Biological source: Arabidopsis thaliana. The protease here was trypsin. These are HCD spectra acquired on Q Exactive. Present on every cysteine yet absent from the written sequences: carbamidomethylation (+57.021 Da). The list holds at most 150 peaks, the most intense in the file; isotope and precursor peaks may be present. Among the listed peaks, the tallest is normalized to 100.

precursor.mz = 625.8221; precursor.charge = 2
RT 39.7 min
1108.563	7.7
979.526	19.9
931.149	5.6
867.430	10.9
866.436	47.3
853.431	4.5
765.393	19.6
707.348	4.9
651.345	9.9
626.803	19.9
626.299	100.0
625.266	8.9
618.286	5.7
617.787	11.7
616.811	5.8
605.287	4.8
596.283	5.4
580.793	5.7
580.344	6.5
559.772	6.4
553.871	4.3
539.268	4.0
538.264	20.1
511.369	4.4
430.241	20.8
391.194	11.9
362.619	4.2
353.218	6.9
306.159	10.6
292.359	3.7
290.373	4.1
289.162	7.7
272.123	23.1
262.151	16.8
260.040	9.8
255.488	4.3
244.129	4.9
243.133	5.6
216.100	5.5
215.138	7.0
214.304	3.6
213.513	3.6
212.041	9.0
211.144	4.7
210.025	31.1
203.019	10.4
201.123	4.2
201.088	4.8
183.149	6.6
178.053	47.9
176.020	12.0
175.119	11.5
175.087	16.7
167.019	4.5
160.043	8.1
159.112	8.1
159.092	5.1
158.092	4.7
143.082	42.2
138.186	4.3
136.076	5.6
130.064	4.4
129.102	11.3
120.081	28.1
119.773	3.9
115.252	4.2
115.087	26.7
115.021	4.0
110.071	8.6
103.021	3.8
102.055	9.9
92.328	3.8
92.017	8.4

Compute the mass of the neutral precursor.
1249.630 Da, obtained as 2 × (m/z − 1.00728).

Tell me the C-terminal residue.
Arginine (R)

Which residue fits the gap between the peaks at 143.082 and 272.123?
Measured gap 129.041 versus residue mass 129.043: a match to glutamate (E).

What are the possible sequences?
- AAELTNLFESR | almost certain

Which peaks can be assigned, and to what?
175.119: y1 +R | 262.151: y2 +S | 391.194: y3 +E | 538.264: y4 +F | 651.345: y5 +L | 765.393: y6 +N | 866.436: y7 +T | 979.526: y8 +L | 1108.563: y9 +E | 143.082: b2 +AA | 272.123: b3 +E | 158.092: y1-17 | 115.087: a2 | 244.129: a3 | 616.811: p-18(2+) | 201.088: int AE | 215.138: int LT | 243.133: int EL | 102.055: immonium E | 120.081: immonium F | 539.268: y4+i

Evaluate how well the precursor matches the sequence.
Taking 625.8224 as the calculated m/z, the error equals -0.5 ppm.

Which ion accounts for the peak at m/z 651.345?
The peak at m/z 651.345 comes from y5, that is, the last 5 residues (LFESR), charge 1+.